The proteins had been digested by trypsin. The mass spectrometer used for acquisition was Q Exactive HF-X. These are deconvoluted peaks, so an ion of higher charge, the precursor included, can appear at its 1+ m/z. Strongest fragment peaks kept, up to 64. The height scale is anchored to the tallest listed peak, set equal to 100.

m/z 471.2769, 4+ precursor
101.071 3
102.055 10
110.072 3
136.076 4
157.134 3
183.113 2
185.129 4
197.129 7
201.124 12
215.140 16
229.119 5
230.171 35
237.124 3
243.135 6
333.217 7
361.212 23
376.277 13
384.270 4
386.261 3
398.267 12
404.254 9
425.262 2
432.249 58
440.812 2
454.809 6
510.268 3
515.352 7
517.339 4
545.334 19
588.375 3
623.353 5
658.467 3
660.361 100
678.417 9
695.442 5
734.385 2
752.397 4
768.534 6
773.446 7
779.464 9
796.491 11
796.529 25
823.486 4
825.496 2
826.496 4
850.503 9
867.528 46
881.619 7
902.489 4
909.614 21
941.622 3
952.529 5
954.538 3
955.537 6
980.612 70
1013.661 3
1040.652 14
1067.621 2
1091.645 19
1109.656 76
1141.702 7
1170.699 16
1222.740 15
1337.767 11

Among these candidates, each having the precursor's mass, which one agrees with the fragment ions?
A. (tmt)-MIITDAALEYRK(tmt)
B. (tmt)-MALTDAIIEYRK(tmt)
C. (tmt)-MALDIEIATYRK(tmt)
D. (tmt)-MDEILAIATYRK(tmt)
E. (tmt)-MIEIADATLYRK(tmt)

(tmt)-MALDIEIATYRK(tmt), choice C. Number of matched b and y ions: 3 for A, 6 for B, 14 for C, 7 for D and 5 for E.

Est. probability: 99%
Peak identities:
376.277 y1
695.442 y3
796.491 y4
867.528 y5
980.612 y6
1109.656 y7
1222.740 y8
1337.767 y9
361.212 b1
432.249 b2
545.334 b3
660.361 b4
773.446 b5
902.489 b6
515.352 y2-NH3
678.417 y3-NH3
779.464 y4-NH3
850.503 y5-NH3
425.262 y5-H2O²⁺
1091.645 y7-H2O
333.217 a1
404.254 a2
517.339 a3
157.134 internal AL-CO
185.129 internal AL
201.124 internal LD-CO
215.140 internal IE-CO
229.119 internal LD
243.135 internal IE
102.055 imm. E
136.076 imm. Y
230.171 tag ion